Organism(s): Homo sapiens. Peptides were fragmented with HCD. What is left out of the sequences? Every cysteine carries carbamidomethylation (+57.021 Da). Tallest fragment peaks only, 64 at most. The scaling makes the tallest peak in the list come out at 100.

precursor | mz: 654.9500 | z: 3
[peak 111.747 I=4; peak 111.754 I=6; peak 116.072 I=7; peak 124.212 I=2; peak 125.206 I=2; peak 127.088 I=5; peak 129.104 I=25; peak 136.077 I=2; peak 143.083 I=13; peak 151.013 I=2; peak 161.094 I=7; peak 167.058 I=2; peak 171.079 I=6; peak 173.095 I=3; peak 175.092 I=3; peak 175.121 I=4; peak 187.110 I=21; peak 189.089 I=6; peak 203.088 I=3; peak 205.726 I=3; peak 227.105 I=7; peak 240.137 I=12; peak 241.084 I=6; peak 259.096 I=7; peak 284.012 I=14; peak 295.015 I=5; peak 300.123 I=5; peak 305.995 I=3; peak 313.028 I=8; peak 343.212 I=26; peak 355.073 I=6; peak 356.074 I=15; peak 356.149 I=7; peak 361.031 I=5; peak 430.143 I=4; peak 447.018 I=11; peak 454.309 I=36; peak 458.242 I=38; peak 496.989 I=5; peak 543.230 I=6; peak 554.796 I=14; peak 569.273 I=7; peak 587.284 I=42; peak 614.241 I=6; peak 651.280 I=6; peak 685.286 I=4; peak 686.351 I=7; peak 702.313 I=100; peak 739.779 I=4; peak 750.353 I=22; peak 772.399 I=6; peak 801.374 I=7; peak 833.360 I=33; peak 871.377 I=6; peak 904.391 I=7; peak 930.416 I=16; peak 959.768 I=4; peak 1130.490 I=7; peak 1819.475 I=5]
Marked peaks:
187.110  y2 +PA
343.212  y3 +R
458.242  y4 +D
587.284  y5 +E
702.313  y6 +D
833.360  y7 +M
904.391  y8 +A
189.089  b2 +ST
801.374  b7
930.416  b8 +E
1130.490  b10 +EA
569.273  y5-H2O
685.286  y6-NH3
171.079  b2-H2O
300.123  b3-H2O
161.094  a2
175.092  internal AM-CO
203.088  internal AM
227.105  internal PE
241.084  internal EE-H2O
259.096  internal EE
356.149  internal PEE
614.241  internal PEEEE
Peptide call: STEKPEEEEAMDEDRPA (99%)
PTMs: none
Theoretical neutral mass: 1961.8160 Da
Share of listed intensity explained: 57%
Source protein: Visual system homeobox 2 (VSX2, P58304)
Observed mass: 1961.828 Da
Order taken from the database: S1-T2, E3-E7, P16-A17